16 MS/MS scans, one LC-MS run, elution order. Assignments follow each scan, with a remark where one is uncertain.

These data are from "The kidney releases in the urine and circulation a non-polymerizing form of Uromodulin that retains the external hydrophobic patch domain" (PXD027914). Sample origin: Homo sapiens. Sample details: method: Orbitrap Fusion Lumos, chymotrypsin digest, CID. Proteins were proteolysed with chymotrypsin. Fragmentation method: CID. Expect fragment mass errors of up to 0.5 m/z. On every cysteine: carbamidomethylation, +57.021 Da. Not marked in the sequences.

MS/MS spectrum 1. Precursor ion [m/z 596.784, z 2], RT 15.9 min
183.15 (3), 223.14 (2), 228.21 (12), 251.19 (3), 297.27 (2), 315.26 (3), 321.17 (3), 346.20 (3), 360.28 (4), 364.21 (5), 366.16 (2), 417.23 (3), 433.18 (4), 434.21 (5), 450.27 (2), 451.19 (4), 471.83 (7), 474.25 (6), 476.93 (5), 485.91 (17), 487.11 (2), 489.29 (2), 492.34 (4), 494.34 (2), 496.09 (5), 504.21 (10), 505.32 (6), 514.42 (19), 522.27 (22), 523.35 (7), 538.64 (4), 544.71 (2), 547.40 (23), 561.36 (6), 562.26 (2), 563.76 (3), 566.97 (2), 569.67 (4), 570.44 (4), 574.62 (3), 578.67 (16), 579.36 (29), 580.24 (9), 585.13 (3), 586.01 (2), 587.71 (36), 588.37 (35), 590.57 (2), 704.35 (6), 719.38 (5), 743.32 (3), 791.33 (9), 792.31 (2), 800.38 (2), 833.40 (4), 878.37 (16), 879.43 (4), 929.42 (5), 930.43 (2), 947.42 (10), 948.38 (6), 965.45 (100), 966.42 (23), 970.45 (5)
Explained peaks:
- y2, 223.14
- y3, 360.28
- y4, 474.25
- y6, 704.35
- y7, 791.33
- y8, 878.37
- y9, 965.45
- y10 2+, 547.40
- b2, 228.21
- b3, 315.26
- b5, 489.29
- b7, 719.38
- b8, 833.40
- b9, 970.45
- b9 2+, 485.91
- b10 2+, 514.42
- y9-H2O, 947.42
- b3-H2O, 297.27
- precursor-H2O 2+, 587.71
- y7 iso1, 792.31
- y8 iso1, 879.43
- y9 iso1, 966.42
Candidate: VKSSSTENHGF
Certainty: 0.99

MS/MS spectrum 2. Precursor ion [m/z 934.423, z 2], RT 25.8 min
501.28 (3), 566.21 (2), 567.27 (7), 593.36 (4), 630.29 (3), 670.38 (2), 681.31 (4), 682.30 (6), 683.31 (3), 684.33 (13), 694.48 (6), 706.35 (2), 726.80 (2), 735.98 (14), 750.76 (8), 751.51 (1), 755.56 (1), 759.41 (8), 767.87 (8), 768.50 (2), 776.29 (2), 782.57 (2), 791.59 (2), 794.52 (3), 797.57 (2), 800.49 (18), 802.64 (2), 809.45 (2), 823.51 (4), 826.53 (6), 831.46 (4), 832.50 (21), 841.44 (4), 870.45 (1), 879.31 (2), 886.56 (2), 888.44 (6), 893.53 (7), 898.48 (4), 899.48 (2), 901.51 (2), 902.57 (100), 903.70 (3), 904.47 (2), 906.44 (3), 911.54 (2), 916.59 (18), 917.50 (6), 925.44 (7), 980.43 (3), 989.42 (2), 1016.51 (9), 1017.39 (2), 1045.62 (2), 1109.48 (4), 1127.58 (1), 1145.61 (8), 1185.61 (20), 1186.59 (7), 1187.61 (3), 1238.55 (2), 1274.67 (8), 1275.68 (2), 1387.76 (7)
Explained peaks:
- y7, 980.43
- y8, 1109.48
- y9, 1238.55
- y10 2+, 684.33
- y12 2+, 826.53
- b4, 501.28
- b5, 630.29
- b6, 759.41
- b7, 888.44
- b8, 1016.51
- b9, 1145.61
- b10, 1274.67
- b11, 1387.76
- b13 2+, 832.50
- y5-NH3, 706.35
- b7-H2O, 870.45
- b9-H2O, 1127.58
- precursor-H2O 2+, 925.44
- b8 iso1, 1017.39
- b10 iso1, 1275.68
Candidate: SERKEEEKEELM(+15.99)EW
Certainty: 0.99

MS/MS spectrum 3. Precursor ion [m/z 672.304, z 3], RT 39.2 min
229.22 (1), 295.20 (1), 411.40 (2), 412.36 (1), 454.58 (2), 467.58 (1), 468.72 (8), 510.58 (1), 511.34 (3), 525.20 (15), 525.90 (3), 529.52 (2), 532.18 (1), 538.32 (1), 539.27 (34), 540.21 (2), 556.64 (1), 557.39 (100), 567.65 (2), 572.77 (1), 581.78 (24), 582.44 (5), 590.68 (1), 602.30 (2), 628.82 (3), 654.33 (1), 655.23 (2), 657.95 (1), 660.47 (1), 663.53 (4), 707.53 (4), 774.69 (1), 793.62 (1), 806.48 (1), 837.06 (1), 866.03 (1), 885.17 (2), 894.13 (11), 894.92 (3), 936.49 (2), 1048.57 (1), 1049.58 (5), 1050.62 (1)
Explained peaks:
- b4, 454.58
- b13 2+, 707.53
- b15 3+, 529.52
- b18 2+, 894.13
Candidate: CVGHLEGGKDTCVGDSGGPL
Certainty: 0.90

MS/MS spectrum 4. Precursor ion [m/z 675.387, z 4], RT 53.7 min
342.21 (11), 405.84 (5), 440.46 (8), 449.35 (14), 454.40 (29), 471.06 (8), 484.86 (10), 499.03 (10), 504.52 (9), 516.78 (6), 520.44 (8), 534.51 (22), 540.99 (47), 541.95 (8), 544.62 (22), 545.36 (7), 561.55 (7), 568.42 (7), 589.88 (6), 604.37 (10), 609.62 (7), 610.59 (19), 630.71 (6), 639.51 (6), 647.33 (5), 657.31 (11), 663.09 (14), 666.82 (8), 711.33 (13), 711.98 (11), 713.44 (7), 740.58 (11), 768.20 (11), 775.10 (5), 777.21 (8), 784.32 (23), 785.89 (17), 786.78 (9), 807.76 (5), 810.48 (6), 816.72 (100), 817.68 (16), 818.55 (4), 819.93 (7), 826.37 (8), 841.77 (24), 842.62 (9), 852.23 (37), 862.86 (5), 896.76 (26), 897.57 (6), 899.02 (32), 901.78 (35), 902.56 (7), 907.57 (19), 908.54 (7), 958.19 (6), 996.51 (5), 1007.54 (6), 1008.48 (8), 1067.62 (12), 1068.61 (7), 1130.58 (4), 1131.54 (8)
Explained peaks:
- y6, 713.44
- y7, 810.48
- y7 2+, 405.84
- y8, 907.57
- y8 2+, 454.40
- y11 2+, 610.59
- y13 2+, 711.33
- y14 2+, 768.20
- y15 2+, 816.72
- y16 2+, 852.23
- y17 2+, 901.78
- y18 2+, 958.19
- b7 2+, 449.35
- b8, 996.51
- b8 2+, 499.03
- b9, 1067.62
- b9 2+, 534.51
- b13 2+, 740.58
- b16 2+, 896.76
- b18 3+, 663.09
- b6 or b14 2+, 784.32
- y8 iso1, 908.54
- b9 iso1, 1068.61
Candidate: LQEREKIVAPISDSPKPPPQRVTL
Certainty: 0.99

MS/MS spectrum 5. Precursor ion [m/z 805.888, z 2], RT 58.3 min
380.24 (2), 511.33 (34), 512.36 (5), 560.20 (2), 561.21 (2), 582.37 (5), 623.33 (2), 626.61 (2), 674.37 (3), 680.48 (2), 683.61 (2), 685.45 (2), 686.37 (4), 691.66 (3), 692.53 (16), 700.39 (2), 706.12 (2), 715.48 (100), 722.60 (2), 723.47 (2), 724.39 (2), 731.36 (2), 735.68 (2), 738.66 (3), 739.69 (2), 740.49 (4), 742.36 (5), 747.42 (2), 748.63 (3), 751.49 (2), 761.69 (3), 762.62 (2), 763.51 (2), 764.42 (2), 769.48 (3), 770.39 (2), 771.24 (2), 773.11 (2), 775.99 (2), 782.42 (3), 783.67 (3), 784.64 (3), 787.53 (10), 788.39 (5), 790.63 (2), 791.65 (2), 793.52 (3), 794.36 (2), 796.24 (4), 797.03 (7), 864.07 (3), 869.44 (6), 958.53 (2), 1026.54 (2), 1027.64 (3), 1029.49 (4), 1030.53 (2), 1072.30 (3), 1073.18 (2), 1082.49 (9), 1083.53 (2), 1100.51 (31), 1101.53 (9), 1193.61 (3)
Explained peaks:
- y5, 511.33
- y6, 582.37
- y8, 782.42
- y9, 869.44
- y12, 1193.61
- b8, 742.36
- b11, 1029.49
- b12, 1100.51
- b12-H2O, 1082.49
- precursor-H2O 2+, 797.03
- y5 iso1, 512.36
- b11 iso1, 1030.53
- b12 iso1, 1101.53
Candidate: SADGSPQVSEAAPPGQL
Certainty: 0.90

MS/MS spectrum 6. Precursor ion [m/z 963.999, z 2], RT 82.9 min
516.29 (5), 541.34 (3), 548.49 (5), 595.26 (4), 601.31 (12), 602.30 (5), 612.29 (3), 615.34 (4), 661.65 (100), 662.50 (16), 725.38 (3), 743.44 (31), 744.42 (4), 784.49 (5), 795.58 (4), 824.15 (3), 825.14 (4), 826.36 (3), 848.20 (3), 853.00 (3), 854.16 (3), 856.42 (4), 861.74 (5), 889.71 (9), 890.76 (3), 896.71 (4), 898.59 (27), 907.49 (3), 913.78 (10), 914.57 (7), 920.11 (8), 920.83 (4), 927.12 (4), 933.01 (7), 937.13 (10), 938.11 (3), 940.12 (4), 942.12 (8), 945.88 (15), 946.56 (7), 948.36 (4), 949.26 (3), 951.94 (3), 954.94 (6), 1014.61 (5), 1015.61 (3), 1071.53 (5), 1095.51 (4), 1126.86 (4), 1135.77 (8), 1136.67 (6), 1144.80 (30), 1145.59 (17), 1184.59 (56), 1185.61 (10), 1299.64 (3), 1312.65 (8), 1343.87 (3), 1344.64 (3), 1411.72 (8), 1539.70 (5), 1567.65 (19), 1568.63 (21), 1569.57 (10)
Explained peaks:
- y5, 516.29
- y6, 615.34
- y7, 743.44
- y8, 856.42
- y10, 1014.61
- y12, 1299.64
- y17 2+, 907.49
- b7, 784.49
- b10, 1071.53
- b11, 1184.59
- b12, 1312.65
- b13, 1411.72
- y7-H2O, 725.38
- b17 2+ or y17-H2O 2+, 898.59
- y7 iso1, 744.42
- y10 iso1, 1015.61
- b11 iso1, 1185.61
Candidate: (+42.01)-AASVEQREGTIQVQGQAL
Certainty: 0.99

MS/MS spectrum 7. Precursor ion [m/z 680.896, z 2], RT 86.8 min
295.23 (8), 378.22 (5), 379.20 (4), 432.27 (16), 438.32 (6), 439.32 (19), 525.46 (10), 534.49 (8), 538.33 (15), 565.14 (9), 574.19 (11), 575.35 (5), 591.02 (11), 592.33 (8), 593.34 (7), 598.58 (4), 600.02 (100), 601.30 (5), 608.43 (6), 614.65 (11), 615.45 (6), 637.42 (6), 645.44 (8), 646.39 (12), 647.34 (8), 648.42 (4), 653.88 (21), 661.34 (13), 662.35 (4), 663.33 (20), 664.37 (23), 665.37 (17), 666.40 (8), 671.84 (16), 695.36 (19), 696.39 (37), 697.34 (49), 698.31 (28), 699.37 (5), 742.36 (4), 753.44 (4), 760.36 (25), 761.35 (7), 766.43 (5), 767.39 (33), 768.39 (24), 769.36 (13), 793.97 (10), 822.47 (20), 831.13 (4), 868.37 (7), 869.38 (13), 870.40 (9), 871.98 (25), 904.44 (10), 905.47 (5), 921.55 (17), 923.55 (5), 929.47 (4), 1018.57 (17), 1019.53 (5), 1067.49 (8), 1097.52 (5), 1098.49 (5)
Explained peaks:
- y4, 438.32
- y6, 608.43
- y9, 921.55
- y10, 1018.57
- b7, 753.44
- b9, 923.55
- y9-NH3, 904.44
- b6-NH3, 637.42
- precursor-H2O 2+, 671.84
- y10 iso1, 1019.53
Candidate: TLQPTLVAVGKSF
Certainty: 0.90

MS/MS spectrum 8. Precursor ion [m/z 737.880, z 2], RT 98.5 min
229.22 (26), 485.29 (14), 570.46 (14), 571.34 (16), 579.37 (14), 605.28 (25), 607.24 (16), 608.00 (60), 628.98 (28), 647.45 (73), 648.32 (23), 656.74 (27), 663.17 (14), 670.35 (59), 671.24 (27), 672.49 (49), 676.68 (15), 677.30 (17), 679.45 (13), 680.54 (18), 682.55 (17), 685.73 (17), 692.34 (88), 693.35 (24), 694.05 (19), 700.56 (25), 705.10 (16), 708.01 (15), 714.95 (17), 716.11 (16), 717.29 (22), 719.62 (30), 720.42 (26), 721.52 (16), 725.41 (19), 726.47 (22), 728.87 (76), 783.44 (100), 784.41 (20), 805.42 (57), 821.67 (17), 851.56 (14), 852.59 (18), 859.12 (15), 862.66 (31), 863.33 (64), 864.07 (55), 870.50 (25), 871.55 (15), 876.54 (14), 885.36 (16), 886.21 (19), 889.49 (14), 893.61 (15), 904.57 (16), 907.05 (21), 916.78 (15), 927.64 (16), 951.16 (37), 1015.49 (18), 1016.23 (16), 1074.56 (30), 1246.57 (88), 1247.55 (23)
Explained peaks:
- y2, 229.22
- y6, 605.28
- y7, 692.34
- y8, 805.42
- y9, 904.57
- y14 2+, 680.54
- b6, 571.34
- b7, 670.35
- b8, 783.44
- b9, 870.50
- b10, 927.64
- b11, 1074.56
- b13, 1246.57
- b14 2+, 672.49
- precursor-H2O 2+, 728.87
- b7 iso1, 671.24
- y7 iso1, 693.35
- b8 iso1, 784.41
- b9 iso1, 871.55
- b13 iso1, 1247.55
Candidate: DGGNKVVISGFGDPL
Certainty: 0.99

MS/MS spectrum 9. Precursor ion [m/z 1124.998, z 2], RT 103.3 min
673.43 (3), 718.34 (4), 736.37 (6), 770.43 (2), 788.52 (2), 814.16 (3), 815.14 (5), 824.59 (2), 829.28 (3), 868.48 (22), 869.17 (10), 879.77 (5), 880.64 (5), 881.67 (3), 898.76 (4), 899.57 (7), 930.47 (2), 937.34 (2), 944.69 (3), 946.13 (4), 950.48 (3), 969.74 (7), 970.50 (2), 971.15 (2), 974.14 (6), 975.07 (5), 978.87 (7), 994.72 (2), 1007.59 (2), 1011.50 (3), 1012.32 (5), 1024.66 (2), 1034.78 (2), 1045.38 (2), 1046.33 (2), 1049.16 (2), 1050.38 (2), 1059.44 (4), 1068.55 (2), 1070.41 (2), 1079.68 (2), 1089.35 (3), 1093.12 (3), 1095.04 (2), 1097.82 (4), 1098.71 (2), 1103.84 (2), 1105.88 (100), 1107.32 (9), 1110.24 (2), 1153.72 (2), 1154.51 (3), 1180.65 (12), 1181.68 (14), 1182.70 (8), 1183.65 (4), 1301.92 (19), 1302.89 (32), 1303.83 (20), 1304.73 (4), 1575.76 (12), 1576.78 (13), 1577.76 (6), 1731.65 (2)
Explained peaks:
- y8, 1024.66
- b8, 950.48
- b14, 1731.65
Candidate: TM(+15.99)EKSDLEM(+15.99)QYETLQEEL
Certainty: 0.90

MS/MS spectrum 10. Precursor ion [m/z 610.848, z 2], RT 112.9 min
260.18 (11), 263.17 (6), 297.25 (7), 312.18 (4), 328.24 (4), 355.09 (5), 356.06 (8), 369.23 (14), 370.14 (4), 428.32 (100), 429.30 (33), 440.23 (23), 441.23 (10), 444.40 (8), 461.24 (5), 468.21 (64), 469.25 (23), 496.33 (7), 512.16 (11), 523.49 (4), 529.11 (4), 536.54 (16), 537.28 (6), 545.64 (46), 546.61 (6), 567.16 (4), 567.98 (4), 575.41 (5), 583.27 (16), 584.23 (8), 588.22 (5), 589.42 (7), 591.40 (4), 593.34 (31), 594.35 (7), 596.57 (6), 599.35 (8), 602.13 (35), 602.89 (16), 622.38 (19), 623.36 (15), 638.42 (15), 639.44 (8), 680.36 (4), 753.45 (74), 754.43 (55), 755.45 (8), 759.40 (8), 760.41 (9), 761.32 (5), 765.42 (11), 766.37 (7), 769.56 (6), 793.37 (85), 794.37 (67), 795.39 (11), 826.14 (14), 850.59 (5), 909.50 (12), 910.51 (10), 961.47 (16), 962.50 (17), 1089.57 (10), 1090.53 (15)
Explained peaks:
- y2, 260.18
- y4, 428.32
- y6, 638.42
- y7, 753.45
- y9, 909.50
- b3, 312.18
- b4, 369.23
- b5, 468.21
- b6, 583.27
- b7, 680.36
- b8, 793.37
- b10, 961.47
- b11, 1089.57
- a5, 440.23
- a8, 765.42
- precursor-H2O 2+, 602.13
- b4 iso1, 370.14
- y4 iso1, 429.30
- b5 iso1, 469.25
Candidate: (-17.03)-QSIGVDPLPAKL
Certainty: 0.99

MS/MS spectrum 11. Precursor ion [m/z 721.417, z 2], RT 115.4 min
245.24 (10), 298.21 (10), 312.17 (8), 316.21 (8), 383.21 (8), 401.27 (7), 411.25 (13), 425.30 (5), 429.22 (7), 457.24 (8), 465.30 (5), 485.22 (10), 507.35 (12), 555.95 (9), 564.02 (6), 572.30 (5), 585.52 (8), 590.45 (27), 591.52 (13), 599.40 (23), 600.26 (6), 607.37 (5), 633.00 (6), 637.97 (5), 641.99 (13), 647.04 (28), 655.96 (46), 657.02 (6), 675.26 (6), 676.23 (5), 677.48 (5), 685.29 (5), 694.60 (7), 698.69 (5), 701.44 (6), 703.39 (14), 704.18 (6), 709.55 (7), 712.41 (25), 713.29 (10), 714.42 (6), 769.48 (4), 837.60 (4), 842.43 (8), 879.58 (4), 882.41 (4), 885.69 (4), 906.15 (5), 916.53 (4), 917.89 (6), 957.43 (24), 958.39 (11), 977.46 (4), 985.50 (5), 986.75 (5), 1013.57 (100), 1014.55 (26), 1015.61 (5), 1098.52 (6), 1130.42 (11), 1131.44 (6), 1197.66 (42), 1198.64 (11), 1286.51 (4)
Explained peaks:
- y2, 245.24
- y4, 457.24
- y8, 916.53
- y9, 1013.57
- y9 2+, 507.35
- y10 2+, 564.02
- y11 2+, 607.37
- b3, 316.21
- b4, 429.22
- b9, 985.50
- b10, 1098.52
- b11, 1197.66
- b11 2+, 599.40
- b3-H2O, 298.21
- b4-H2O, 411.25
- a4, 401.27
- a9, 957.43
- b12 2+ or y12-H2O 2+, 655.96
- precursor-H2O 2+, 712.41
- y9 iso1, 1014.55
- b11 iso1, 1198.64
Candidate: LDSLPSDTRLVLL
Certainty: 0.99

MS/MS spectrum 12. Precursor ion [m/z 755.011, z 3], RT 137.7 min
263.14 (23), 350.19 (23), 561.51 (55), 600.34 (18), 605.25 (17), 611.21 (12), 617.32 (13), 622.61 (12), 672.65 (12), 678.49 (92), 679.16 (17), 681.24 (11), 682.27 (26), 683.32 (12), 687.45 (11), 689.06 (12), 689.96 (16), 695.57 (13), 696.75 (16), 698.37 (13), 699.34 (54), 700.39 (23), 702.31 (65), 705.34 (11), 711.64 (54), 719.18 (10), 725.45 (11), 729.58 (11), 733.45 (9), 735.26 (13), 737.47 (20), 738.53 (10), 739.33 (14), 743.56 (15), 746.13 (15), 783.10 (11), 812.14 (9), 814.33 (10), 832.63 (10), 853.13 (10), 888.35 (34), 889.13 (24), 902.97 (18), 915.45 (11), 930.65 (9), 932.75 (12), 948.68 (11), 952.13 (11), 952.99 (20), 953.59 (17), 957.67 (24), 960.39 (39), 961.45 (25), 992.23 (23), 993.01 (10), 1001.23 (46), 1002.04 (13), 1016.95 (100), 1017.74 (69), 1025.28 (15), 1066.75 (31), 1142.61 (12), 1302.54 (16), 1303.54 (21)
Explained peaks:
- y2, 263.14
- y3, 350.19
- y7, 735.26
- y9, 960.39
- b5, 600.34
- b6, 699.34
- b7, 814.33
- b8, 915.45
- b12, 1303.54
- b18 2+, 957.67
- b19 2+, 1001.23
- b6-NH3, 682.27
- b18-H2O 2+, 948.68
- b6-NH3 iso1, 683.32
- b6 iso1, 700.39
- y9 iso1, 961.45
Candidate: ADNWLVDTGDSEPQSQGLSPF
Certainty: 0.90

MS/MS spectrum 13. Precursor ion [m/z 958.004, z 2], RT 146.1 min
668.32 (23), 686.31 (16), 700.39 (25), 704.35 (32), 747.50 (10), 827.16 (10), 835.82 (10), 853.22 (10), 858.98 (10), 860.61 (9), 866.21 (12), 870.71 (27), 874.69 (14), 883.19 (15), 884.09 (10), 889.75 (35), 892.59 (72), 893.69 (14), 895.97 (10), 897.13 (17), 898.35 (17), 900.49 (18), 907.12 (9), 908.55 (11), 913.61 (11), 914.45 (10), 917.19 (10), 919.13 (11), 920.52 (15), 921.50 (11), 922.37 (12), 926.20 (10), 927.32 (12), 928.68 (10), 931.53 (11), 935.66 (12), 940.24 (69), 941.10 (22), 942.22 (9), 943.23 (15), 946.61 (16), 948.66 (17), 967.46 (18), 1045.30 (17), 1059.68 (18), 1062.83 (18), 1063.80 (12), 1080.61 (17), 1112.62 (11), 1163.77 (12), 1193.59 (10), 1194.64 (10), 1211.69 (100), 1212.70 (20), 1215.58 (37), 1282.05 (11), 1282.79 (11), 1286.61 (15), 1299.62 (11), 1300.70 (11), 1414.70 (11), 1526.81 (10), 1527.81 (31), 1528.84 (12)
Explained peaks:
- y7, 700.39
- y12, 1211.69
- b7, 704.35
- b12, 1215.58
- b13, 1286.61
- b14, 1414.70
- b7-H2O, 686.31
- y12 iso1, 1212.70
Candidate: STTM(+15.99)GPLPPFAVAQGAQLL
Certainty: 0.90

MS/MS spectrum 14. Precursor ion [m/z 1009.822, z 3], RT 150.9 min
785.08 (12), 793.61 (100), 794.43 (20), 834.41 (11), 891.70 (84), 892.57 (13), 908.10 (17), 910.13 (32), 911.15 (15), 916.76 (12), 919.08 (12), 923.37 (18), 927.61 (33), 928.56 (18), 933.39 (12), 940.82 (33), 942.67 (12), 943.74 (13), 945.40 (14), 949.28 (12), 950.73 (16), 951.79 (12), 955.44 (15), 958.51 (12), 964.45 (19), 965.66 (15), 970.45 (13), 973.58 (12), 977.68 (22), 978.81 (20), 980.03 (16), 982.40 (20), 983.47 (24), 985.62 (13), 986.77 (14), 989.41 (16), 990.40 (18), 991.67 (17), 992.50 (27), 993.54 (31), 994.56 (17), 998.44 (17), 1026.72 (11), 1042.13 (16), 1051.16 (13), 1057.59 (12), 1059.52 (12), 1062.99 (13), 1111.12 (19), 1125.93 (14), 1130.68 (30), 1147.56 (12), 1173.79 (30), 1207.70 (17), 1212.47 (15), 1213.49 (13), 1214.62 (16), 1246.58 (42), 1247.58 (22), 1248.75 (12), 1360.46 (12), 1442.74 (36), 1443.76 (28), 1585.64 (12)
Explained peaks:
- y8, 927.61
- y13, 1360.46
- y15, 1585.64
- y15 2+, 793.61
- y17 2+, 891.70
- y18 2+, 940.82
- b9, 1147.56
- b10, 1246.58
- b12, 1442.74
- b15 2+, 908.10
- b18 2+, 993.54
- b19 2+, 1051.16
- y8 iso1, 928.56
- b10 iso1, 1247.58
- b12 iso1, 1443.76
Candidate: LDENYERINVPVPQFGGGDPADIIHDF
Certainty: 0.90

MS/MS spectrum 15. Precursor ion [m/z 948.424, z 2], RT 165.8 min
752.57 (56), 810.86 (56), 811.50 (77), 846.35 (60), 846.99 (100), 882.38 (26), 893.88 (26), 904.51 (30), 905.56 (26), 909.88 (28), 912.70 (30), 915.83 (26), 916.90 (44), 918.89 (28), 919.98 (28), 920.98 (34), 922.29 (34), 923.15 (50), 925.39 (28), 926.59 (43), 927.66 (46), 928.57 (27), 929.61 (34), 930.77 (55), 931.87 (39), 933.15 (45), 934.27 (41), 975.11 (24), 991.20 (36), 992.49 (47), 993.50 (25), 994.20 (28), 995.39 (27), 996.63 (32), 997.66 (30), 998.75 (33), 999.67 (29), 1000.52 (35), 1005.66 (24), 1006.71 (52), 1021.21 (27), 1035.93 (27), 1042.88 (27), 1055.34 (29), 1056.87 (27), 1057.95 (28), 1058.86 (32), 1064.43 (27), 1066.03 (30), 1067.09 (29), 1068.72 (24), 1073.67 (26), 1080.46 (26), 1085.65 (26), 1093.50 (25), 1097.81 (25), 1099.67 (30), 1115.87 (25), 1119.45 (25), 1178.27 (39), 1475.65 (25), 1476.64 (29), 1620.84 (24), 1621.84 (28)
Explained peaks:
- y8, 992.49
- b8, 904.51
- b13, 1475.65
- y8 iso1, 993.50
Candidate: MQEDLATDDVMLLDTW
Certainty: 0.60

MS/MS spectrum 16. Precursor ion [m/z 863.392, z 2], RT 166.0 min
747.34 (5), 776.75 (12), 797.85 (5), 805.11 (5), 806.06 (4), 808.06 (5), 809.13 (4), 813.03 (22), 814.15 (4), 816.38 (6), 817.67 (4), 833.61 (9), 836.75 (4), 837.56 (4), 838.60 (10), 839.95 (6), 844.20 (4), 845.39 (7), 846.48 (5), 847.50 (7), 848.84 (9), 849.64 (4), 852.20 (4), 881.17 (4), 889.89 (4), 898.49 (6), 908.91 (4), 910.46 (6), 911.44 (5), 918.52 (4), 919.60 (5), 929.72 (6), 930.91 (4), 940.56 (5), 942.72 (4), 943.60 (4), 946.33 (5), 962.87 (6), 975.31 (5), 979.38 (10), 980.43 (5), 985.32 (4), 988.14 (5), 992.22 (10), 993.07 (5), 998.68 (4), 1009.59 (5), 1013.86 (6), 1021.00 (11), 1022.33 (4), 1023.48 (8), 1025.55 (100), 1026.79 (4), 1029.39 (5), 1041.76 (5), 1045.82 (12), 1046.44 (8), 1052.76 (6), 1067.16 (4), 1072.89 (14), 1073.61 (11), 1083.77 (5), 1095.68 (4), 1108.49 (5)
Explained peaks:
- y6, 747.34
- y7, 910.46
- y8, 1023.48
- b7, 816.38
- b8, 979.38
- b9, 1108.49
- b8 iso1, 980.43
Candidate: ELMDDVLYEEVEEL
Certainty: 0.90